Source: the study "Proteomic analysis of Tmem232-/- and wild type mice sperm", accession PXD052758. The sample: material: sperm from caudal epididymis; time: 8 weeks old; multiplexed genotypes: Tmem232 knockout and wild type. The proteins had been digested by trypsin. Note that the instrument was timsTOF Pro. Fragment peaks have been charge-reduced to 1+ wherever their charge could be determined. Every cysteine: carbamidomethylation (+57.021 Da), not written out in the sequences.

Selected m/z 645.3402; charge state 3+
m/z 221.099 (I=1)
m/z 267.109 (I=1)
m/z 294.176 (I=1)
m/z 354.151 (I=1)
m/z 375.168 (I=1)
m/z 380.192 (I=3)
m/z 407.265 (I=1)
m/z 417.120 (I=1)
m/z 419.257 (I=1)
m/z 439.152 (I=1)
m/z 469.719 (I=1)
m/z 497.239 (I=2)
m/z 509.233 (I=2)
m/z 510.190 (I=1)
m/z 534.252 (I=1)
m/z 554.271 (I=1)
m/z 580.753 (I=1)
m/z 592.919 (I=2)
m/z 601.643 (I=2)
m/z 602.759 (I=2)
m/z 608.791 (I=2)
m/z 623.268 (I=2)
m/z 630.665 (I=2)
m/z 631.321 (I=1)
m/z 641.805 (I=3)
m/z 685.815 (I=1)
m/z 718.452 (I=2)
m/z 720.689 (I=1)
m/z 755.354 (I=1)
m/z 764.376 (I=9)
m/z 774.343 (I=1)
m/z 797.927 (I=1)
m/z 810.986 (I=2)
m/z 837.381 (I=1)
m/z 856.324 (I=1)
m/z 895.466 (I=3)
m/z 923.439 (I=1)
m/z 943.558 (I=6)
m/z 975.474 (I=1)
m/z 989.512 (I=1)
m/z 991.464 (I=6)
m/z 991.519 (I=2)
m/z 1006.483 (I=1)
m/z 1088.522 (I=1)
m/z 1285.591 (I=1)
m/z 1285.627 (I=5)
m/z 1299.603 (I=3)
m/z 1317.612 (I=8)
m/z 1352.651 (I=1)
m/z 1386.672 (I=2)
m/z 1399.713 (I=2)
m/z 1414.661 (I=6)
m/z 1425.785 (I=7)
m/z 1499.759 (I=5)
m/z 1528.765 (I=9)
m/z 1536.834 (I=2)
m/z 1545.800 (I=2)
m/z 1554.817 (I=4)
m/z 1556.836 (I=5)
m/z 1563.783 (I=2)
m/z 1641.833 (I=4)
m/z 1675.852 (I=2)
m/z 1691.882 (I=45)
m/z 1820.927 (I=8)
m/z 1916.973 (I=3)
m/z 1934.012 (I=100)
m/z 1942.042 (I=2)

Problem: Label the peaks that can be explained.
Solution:
m/z 294.176: y2 +FK
m/z 407.265: y3 +I
m/z 718.452: y6 +TPL
m/z 943.558: y8 +PQ
m/z 1425.785: y12
m/z 1554.817: y13 +E
m/z 1691.882: y14 +H
m/z 1820.927: y15 +E
m/z 380.192: b3 +LEH
m/z 509.233: b4 +E
m/z 623.268: b5 +N
m/z 991.464: b8 +PRD
m/z 1088.522: b9 +P
m/z 608.791: b10++ +Q
m/z 1317.612: b11 +T
m/z 1414.661: b12 +P
m/z 764.376: b13++ +L
m/z 1536.834: y13-H2O
m/z 1299.603: b11-H2O
m/z 1386.672: a12
m/z 1934.012: precursor
m/z 510.190: int. EHEN

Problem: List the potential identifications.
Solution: {"LEHENPRDPQTPLIFK": "confident"}

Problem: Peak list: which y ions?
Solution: y2, y3, y6, y8, y12, y13, y14 and y15.

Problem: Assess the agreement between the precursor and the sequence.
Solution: Computed m/z 645.3425, giving -3.6 ppm error.

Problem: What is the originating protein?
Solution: Presequence protease, mitochondrial (Pitrm1, Q8K411), residues 184 to 199.